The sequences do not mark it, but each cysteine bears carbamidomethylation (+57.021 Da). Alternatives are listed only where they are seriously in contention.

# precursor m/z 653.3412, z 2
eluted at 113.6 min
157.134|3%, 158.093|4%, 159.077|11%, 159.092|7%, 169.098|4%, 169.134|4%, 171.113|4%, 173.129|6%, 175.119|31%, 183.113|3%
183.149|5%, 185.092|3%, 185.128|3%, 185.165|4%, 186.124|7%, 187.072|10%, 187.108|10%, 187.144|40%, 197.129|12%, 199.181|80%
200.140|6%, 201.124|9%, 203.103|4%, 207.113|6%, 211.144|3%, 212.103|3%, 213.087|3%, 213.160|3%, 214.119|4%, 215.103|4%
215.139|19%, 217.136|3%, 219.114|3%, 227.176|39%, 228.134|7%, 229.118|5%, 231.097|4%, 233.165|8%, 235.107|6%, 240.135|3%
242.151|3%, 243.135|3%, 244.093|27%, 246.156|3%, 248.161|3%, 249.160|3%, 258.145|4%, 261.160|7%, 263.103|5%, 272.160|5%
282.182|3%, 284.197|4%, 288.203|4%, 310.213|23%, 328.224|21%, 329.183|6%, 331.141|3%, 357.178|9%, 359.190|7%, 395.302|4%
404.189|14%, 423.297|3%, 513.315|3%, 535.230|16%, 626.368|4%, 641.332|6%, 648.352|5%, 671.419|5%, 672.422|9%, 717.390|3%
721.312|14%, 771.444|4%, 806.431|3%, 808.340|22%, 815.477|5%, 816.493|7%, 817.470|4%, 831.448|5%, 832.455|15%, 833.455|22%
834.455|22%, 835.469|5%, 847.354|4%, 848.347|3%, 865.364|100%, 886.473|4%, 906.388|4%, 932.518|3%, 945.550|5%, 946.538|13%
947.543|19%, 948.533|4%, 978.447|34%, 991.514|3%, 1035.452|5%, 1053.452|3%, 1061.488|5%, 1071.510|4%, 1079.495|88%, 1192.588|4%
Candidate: LLTLGSWMGGDR 0.99
Bonds covered: 9 of 11
Observed mass: 1304.668 Da
Fragment annotation: 175.119 is y1, 404.189 is y4, 535.230 is y5, 721.312 is y6, 808.340 is y7, 865.364 is y8, 978.447 is y9, 1079.495 is y10, 1192.588 is y11, 227.176 is b2, 328.224 is b3, 771.444 is b7, 158.093 is y1-NH3, 847.354 is y8-H2O, 1061.488 is y10-H2O, 310.213 is b3-H2O, 423.297 is b4-H2O, 199.181 is a2, 171.113 is LG internal, 187.144 is LT-CO internal, 197.129 is LT-H2O internal, 215.139 is LT internal, 240.135 is LGS-H2O internal, 258.145 is LGS internal, 272.160 is TLG internal, 331.141 is GSW internal, 359.190 is TLGS internal, 159.092 is immonium W

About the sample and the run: Protease for the digest: trypsin. The mass spectrometer was Q Exactive.